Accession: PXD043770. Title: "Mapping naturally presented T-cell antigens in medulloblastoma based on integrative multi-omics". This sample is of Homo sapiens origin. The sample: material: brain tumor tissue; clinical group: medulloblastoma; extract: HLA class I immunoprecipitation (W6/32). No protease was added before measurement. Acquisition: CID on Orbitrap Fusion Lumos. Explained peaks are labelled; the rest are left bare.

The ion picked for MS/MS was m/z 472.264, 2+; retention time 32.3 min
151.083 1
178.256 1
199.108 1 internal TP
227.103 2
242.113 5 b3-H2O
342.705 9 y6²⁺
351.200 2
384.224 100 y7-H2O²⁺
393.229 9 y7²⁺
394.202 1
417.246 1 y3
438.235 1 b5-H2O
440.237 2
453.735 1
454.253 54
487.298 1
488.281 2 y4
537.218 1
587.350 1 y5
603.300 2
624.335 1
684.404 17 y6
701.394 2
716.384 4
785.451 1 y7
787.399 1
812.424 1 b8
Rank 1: ASTPVAREL 99%
Share of listed intensity explained: 66%
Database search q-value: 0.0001
Taxon: Homo sapiens
Observed mass: 942.513 Da
Order not fixed by the main ion series: A1-S2, R7-E8